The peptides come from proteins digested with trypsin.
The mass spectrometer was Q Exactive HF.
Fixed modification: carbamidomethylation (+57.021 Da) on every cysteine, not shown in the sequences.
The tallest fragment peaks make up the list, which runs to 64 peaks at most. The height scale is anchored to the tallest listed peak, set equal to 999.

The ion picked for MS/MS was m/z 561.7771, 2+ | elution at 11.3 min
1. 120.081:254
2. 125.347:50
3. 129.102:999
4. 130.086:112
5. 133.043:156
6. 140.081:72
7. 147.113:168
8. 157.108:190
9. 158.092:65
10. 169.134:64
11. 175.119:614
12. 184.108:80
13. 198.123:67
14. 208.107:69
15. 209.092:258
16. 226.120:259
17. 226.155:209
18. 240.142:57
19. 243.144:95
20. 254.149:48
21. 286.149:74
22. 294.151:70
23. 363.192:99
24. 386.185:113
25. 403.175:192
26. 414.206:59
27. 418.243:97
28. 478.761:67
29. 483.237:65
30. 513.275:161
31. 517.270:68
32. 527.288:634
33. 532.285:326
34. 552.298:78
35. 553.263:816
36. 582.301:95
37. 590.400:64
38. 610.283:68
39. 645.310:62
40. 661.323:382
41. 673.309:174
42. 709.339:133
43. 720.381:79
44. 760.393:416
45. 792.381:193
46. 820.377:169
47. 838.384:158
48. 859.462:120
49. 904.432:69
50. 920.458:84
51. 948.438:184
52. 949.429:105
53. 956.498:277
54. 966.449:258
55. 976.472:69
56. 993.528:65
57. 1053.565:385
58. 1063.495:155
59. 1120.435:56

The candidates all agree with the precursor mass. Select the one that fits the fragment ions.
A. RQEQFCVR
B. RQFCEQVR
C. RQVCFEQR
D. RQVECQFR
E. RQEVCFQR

Answer: E

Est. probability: 0.99
Fragment annotation:
175.12 → y1+ +R
610.28 → y4+ +CFQ
709.34 → y5+ +V
838.38 → y6+ +E
966.45 → y7+ +Q
414.21 → b3+ +RQE
513.28 → b4+ +V
673.31 → b5+ +C
820.38 → b6+ +F
948.44 → b7+ +Q
157.11 → y1-H2O+
158.09 → y1-NH3+
286.15 → y2-NH3+
949.43 → y7-NH3+
645.31 → a5+
792.38 → a6+
553.26 → parent-NH3++
120.08 → imm(F)
133.04 → imm(C(cam))